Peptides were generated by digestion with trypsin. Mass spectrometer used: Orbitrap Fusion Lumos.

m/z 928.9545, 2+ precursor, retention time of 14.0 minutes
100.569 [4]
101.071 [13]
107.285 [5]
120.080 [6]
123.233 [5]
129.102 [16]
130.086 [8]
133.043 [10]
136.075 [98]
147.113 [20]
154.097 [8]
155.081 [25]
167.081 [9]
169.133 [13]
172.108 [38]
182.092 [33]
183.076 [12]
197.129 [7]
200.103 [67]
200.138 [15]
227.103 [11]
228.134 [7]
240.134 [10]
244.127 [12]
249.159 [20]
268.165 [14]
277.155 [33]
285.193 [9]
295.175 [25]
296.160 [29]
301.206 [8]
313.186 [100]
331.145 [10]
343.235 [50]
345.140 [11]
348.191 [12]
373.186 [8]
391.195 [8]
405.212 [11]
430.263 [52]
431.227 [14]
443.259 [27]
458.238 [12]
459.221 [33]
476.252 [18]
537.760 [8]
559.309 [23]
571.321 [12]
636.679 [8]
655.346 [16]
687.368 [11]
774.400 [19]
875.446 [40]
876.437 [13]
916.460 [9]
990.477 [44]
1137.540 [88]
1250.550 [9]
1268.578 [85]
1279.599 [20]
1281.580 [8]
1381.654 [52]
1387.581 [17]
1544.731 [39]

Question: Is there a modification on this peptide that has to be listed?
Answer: None.

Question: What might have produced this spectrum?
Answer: QALYLMFDTSQESPVK (99%)

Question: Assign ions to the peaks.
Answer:
y1	147.113
y3	343.235
y4	430.263
y5	559.309
y6	687.368
y7	774.400
y8	875.446
y9	990.477
y10	1137.540
y11	1268.578
y12	1381.654
y13	1544.731
b2	200.103
b3	313.186
b4	476.252
y1-H2O	129.102
y1-NH3	130.086
b2-H2O	182.092
b2-NH3	183.076
b3-H2O	295.175
b3-NH3	296.160
b4-H2O	458.238
b4-NH3	459.221
b5-H2O	571.321
b11-NH3	1281.580
a1	101.071
a2	172.108
a3	285.193
PV-CO internal	169.133
PV internal	197.129
LY-CO internal	249.159
LY internal	277.155
SQE internal	345.140
ALY internal	348.191
imm(F)	120.080
imm(Y)	136.075

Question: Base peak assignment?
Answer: m/z 313.186 = b3; the first 3 residues (QAL), charge 1+.